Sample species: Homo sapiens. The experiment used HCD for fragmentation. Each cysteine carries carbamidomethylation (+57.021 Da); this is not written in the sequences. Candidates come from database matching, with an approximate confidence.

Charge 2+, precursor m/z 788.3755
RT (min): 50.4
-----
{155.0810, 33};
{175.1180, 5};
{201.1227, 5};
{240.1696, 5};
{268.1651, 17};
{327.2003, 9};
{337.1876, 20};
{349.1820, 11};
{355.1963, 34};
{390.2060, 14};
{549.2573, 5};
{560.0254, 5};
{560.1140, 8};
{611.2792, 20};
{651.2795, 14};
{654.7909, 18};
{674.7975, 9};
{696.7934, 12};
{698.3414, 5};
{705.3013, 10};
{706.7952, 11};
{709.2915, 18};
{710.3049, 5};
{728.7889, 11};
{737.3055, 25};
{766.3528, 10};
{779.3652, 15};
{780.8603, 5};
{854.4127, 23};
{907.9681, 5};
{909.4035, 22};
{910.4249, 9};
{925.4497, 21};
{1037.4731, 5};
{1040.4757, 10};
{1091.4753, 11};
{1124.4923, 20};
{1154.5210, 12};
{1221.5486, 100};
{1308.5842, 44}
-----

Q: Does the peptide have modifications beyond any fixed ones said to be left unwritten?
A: None.

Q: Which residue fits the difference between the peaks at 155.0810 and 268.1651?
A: The distance between the peaks is 113.0841, which fits the residue mass of leucine or isoleucine (L/I), 113.0841.

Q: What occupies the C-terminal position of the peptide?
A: The residue is arginine (R).

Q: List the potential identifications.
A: PGISPSQSLCAESSR
Chance of being right: 99%
Next best: nothing close

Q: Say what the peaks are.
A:
* 155.0810 = b2
* 175.1180 = y1
* 201.1227 = int(IS)
* 240.1696 = a3
* 268.1651 = b3
* 327.2003 = a4
* 337.1876 = b4-18
* 349.1820 = y3
* 355.1963 = b4
* 549.2573 = y5
* 611.2792 = y11^2+
* 654.7909 = y12^2+
* 709.2915 = y6
* 779.3652 = p-18^2+
* 909.4035 = y8
* 1037.4731 = y9
* 1124.4923 = y10
* 1221.5486 = y11
* 1308.5842 = y12

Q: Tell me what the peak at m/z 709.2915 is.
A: The ion at m/z 709.2915 is y6, corresponding to the last 6 residues (CAESSR), charge 1+.